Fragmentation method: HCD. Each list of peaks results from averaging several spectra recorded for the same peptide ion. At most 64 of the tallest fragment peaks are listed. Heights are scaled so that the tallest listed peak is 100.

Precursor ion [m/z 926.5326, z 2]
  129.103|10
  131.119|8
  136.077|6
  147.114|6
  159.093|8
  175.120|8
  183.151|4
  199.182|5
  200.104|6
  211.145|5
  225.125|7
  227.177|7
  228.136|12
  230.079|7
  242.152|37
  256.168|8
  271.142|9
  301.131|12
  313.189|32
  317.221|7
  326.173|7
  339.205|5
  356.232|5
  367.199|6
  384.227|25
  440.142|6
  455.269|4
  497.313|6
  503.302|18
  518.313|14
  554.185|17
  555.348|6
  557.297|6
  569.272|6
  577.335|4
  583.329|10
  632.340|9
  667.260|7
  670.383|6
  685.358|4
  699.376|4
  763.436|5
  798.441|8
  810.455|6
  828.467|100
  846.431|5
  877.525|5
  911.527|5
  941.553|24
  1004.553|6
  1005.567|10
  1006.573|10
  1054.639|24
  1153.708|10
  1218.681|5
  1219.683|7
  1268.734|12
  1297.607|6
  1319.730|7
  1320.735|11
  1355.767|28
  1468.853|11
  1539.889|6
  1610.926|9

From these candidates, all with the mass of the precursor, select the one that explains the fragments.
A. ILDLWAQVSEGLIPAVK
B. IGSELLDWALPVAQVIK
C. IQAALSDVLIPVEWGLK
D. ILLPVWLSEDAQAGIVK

Chosen: C (IQAALSDVLIPVEWGLK). Matched fragment ions of the b and y series: 5 for A, 1 for B, 20 for C and 2 for D.

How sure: 0.99
Annotation:
y1-H2O: 129.103
y1: 147.114
W immonium: 159.093
internal-IP-CO: 183.151
internal-LI-CO: 199.182
internal-QA: 200.104
internal-IP: 211.145
b2-NH3: 225.125
internal-LI: 227.177
b2: 242.152
internal-AAL: 256.168
internal-QAA: 271.142
b3: 313.189
y3: 317.221
internal-PVE: 326.173
a4: 356.232
b4-NH3: 367.199
b4: 384.227
b5: 497.313
y4: 503.302
internal-PVEWG: 569.272
y5: 632.340
b7: 699.376
b8: 798.441
y7-H2O: 810.455
y7: 828.467
b9: 911.527
y8: 941.553
y9: 1054.639
y10: 1153.708
y11: 1268.734
y12: 1355.767
y13: 1468.853
y14: 1539.889
y15: 1610.926